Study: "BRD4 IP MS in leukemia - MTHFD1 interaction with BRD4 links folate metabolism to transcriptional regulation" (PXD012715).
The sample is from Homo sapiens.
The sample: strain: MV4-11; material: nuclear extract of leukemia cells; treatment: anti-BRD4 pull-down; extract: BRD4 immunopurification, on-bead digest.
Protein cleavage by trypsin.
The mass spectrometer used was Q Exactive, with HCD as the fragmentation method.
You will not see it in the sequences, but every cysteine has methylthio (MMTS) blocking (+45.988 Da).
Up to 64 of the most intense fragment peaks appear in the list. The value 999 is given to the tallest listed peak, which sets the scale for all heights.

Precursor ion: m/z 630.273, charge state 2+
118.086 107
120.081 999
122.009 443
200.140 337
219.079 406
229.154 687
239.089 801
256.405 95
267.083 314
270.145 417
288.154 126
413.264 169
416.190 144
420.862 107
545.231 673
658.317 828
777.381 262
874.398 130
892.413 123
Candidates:
#1 RGSDELFSTCV - very strong
Mods: only the fixed ones
Formula: C51H82N14O19S2
Theoretical neutral mass: 1258.5322 Da
Bonds covered: 6 of 10
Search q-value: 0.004
Protein's organism: Homo sapiens
Order not shown by the fragments: R1-D4, F7-S8
Peak assignments:
* 118.086 = y1
* 120.081 = Imm-F
* 267.083 = y2
* 416.190 = b4
* 545.231 = b5
* 658.317 = b6
* 874.398 = b8-H2O
* 892.413 = b8